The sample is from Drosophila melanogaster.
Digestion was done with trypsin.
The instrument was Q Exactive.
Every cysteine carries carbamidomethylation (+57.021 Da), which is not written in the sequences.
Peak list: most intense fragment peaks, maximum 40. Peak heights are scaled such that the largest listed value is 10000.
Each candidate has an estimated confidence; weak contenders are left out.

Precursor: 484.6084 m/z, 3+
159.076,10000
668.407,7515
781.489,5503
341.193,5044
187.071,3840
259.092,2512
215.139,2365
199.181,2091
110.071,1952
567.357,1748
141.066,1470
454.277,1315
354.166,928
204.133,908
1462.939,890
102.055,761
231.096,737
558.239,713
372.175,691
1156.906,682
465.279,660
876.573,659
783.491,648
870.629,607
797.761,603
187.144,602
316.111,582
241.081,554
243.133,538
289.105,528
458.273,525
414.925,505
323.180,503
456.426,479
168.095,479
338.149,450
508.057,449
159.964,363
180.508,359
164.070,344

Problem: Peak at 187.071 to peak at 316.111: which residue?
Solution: The gap comes to 129.040. The residue that fits is glutamate (E), residue mass 129.043.

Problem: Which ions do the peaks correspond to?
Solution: y2 (204.133) | y3 (341.193) | y4 (454.277) | y5 (567.357) | y6 (668.407) | y7 (781.489) | b2 (187.071) | b3 (316.111) | b5 (558.239) | y3-H2O (323.180) | y8-H2O (876.573) | a2 (159.076) | internal LT-CO (187.144) | internal LT (215.139) | internal EE-CO (231.096) | internal EE-H2O (241.081) | internal EL (243.133) | internal EE (259.092) | internal EEL-H2O (354.166) | internal EEL (372.175) | internal TLIH (465.279) | immonium E (102.055) | immonium H (110.071)

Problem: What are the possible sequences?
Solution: DAEELILTLIHGK
Reliability: near certain, 99%
Runners-up: none

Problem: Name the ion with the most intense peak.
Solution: The ion at m/z 159.076 is a2, corresponding to the first 2 residues (DA), charge 1+, minus CO.